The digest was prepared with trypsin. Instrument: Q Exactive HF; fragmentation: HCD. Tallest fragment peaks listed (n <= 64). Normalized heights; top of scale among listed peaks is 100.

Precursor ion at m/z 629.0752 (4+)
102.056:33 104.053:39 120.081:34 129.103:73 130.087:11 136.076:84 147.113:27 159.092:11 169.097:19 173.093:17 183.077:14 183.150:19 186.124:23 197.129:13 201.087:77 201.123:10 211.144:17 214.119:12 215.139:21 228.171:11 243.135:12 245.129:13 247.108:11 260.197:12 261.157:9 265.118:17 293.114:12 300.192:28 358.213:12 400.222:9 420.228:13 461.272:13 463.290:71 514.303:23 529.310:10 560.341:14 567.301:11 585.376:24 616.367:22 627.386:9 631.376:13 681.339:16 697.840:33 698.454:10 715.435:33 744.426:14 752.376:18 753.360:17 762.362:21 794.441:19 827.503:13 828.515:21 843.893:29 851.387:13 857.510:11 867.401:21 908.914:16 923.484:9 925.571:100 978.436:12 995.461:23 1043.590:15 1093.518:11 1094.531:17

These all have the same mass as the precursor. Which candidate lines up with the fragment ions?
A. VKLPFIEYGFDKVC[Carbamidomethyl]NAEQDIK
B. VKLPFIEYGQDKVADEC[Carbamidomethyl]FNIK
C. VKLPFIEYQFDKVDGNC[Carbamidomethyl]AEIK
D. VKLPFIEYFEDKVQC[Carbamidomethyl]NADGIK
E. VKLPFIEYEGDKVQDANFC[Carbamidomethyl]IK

E: VKLPFIEYEGDKVQDANFC[Carbamidomethyl]IK.

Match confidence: 99%
Peak annotations:
y1 147.113
y2 260.197
y3 420.228
y4 567.301
y5 681.339
y6 752.376
y7 867.401
y8 995.461
y9 1094.531
y12^2+ 697.840
y13^2+ 762.362
y14^2+ 843.893
b2 228.171
b5 585.376
b6 698.454
b7 827.503
y1-H2O 129.103
y1-NH3 130.087
y8-NH3 978.436
y13-H2O^2+ 753.360
b2-NH3 211.144
internal LPF 358.213
internal GDKV 400.222
imm E 102.056
imm F 120.081
imm Y 136.076